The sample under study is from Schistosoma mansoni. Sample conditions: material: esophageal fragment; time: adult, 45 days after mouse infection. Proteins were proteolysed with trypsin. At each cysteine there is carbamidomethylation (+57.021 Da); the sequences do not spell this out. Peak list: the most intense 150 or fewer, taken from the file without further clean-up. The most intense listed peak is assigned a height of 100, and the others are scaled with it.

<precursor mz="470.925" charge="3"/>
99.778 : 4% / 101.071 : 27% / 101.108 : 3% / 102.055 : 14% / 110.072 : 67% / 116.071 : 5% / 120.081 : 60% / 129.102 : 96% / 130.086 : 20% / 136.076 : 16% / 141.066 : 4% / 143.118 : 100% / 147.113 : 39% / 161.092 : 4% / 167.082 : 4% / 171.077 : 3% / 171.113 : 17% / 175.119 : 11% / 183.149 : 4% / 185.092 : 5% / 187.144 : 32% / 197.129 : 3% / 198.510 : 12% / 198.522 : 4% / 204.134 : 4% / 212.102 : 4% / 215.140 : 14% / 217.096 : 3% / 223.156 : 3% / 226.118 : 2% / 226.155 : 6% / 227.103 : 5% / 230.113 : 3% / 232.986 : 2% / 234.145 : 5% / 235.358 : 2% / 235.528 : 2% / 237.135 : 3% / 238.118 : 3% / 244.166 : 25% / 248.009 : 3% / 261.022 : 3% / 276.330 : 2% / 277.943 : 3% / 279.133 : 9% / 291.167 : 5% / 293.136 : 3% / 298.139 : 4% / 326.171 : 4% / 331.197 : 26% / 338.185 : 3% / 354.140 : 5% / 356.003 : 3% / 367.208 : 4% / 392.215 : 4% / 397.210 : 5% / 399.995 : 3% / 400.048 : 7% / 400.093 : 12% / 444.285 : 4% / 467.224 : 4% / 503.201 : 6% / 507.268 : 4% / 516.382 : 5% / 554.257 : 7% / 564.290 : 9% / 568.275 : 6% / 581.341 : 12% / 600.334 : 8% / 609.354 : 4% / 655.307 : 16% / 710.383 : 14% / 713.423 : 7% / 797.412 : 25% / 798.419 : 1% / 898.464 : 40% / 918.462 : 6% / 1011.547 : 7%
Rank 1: AVQTLTSEHLSPK (0.99)
Intensity explained: 66%
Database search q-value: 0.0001
Protein match: Large ribosomal subunit protein uL29m (G4VDE9)
Species: Schistosoma mansoni
Observed mass: 1409.753 Da
Order not shown by the fragments: A1-V2, Q3-T4
Peak annotations:
- y1, 147.113
- y2, 244.166
- y3, 331.197
- y4, 444.285
- y5, 581.341
- y6, 710.383
- y7, 797.412
- y8, 898.464
- y9, 1011.547
- b2, 171.113
- y1-18, 129.102
- y1-17, 130.086
- y2-18, 226.155
- a2, 143.118
- internal-SP-18, 167.082
- internal-SP, 185.092
- internal-TL-28, 187.144
- internal-TL-18, 197.129
- internal-QT-18, 212.102
- internal-TL, 215.140
- internal-QT, 230.113
- internal-HLS, 338.185
- internal-SEH, 354.140
- internal-SEHL, 467.224
- imm(Q), 101.071
- imm(K), 101.108
- imm(E), 102.055
- imm(H), 110.072
- y7 isotope, 798.419